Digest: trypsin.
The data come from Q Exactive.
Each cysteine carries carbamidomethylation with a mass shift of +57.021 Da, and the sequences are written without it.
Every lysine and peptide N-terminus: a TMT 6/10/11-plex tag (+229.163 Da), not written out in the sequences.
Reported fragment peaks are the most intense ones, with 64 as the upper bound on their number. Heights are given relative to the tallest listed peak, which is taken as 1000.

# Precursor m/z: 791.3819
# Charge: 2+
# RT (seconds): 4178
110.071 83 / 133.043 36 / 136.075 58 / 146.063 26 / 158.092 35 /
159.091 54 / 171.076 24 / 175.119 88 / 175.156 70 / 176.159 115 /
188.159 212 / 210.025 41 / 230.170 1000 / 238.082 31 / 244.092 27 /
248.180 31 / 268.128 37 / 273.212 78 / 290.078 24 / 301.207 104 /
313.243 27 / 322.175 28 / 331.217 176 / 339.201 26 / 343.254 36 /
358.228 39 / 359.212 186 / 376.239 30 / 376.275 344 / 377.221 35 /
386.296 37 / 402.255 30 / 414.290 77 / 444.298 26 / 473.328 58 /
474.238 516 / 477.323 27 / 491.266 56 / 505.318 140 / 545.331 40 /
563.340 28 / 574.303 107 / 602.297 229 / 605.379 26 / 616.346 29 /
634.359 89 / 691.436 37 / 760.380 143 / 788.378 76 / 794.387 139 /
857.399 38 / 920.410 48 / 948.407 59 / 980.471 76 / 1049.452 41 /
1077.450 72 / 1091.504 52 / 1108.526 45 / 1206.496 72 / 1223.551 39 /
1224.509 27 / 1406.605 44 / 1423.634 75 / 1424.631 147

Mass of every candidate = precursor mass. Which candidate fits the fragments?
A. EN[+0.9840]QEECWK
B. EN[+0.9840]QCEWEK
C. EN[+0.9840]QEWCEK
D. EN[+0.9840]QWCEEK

D, namely EN[+0.9840]QWCEEK.

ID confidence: very strong, 99%
Peak assignments:
376.275 → y1
505.318 → y2
634.359 → y3
794.387 → y4
980.471 → y5
1108.526 → y6
1223.551 → y7
359.212 → b1
474.238 → b2
602.297 → b3
788.378 → b4
948.407 → b5
1077.450 → b6
1206.496 → b7
616.346 → y3-H2O
1091.504 → y6-NH3
331.217 → a1
574.303 → a3
760.380 → a4
920.410 → a5
1049.452 → a6
244.092 → int(N[+0.9840]Q)
290.078 → int(CE)
133.043 → immonium C(cam)
159.091 → immonium W
230.170 → whole tag